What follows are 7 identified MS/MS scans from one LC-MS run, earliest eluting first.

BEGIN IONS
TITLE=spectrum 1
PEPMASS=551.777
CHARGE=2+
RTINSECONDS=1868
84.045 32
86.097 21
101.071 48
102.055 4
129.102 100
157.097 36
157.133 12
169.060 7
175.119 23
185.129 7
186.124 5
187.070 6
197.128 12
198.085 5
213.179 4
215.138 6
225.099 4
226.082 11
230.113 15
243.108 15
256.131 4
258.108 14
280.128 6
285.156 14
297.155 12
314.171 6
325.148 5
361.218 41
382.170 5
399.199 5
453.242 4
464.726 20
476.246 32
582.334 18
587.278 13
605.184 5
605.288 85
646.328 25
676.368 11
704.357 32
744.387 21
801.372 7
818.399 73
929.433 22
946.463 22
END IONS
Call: GVQNVEDSVR
Est. probability: 99%
Also possible: none in contention
Neutral mass: 1101.539 Da
Fragment ions: 129.102: a(2)+, 605.288: y(5)+, 818.399: y(7)+, 101.071: imm Q, 361.218: y(3)+, 157.097: b(2)+, 476.246: y(4)+, 84.045: imm E-H2O, 704.357: y(6)+, 175.119: y(1)+, 946.463: y(8)+, 929.433: y(8)-NH3+, 464.726: y(8)-H2O++, 243.108: int. QN, 285.156: b(3)+, 587.278: y(5)-H2O+, 801.372: y(7)-NH3+, 382.170: b(4)-NH3+, 399.199: b(4)+, 102.055: imm E

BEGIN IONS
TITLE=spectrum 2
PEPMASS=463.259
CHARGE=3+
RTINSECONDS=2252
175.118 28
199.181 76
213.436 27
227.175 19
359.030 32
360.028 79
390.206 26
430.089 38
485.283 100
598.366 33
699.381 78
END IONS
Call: RAGTVIATDISQR
Est. probability: 90%
Also possible: none in contention
Neutral mass: 1386.755 Da
Fragment ions: 485.283: b(5)+, 598.366: b(6)+, 175.118: y(1)+, 390.206: y(3)+

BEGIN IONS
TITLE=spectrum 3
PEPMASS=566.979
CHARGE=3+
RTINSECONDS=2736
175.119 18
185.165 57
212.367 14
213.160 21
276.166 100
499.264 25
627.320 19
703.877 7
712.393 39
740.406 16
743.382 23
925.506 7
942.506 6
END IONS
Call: RLNDAGIPTTLRDTR
Est. probability: 90%
Also possible: none in contention
Neutral mass: 1697.915 Da
Fragment ions: 276.166: y(2)+, 712.393: b(13)++, 499.264: b(4)+, 627.320: b(6)+, 175.119: y(1)+, 740.406: b(7)+, 703.877: b(13)-NH3++, 942.506: y(8)-NH3+

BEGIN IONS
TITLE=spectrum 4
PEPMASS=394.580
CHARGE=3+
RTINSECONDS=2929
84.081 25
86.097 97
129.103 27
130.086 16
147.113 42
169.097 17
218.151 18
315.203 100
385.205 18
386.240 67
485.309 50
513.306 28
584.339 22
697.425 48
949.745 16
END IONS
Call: KAELAALVAPAK
Est. probability: 99%
Also possible: none in contention
Protein match: Ribosome-binding ATPase YchF (ychF, A0AAD3X3V4)
Neutral mass: 1180.718 Da
Fragment ions: 315.203: y(3)+, 86.097: imm L/I, 386.240: y(4)+, 485.309: y(5)+, 697.425: b(7)+, 147.113: y(1)+, 513.306: b(5)+, 129.103: y(1)-H2O+, 84.081: imm K-NH3, 584.339: b(6)+, 218.151: y(2)+, 169.097: int. AP, 130.086: y(1)-NH3+

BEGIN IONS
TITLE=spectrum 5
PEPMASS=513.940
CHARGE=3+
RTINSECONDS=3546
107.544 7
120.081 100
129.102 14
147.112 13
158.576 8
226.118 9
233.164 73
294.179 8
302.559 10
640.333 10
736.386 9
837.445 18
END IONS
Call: FIAENKTELEAFK
Est. probability: 90%
Also possible: none in contention
Neutral mass: 1538.798 Da
Fragment ions: 120.081: imm F, 233.164: a(2)+, 837.445: y(7)+, 129.102: y(1)-H2O+, 147.112: y(1)+, 640.333: y(11)++, 736.386: y(6)+, 294.179: y(2)+

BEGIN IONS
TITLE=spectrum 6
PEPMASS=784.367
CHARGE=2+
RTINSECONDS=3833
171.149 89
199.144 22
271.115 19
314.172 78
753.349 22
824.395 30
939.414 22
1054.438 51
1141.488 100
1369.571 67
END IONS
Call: VVDLSDDASASGFER
Est. probability: 99%
Also possible: none in contention
Neutral mass: 1566.719 Da
Fragment ions: 1141.488: y(11)+, 171.149: a(2)+, 314.172: b(3)+, 1369.571: y(13)+, 1054.438: y(10)+, 824.395: y(8)+, 753.349: y(7)+, 939.414: y(9)+, 199.144: b(2)+

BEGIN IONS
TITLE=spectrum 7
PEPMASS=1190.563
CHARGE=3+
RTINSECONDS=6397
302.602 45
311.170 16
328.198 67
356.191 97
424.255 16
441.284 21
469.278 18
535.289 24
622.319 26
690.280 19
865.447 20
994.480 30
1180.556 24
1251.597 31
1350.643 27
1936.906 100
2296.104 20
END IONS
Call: GANILQYNSDVVTEEPTSWDVAWEKDSPYAGK
Est. probability: 90%
Also possible: none in contention
Protein match: Extracellular solute-binding protein (F6W70_02285, A0AAD3X520)
Neutral mass: 3568.667 Da
Fragment ions: 1936.906: y(17)+, 356.191: b(4)+, 328.198: a(4)+, 1251.597: y(11)+, 994.480: y(9)+, 1350.643: y(12)+, 622.319: y(6)+, 535.289: y(5)+, 1180.556: y(10)+, 441.284: a(5)+, 865.447: y(8)+, 469.278: b(5)+

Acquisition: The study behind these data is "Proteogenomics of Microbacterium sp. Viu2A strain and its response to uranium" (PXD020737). The material is from Microbacterium sp. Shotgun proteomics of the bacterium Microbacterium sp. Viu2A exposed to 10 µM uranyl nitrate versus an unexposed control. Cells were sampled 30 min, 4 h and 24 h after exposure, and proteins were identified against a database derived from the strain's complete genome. Recorded for this sample: strain: Viu2A. Protease for the digest: trypsin. Instrument = Q Exactive HF.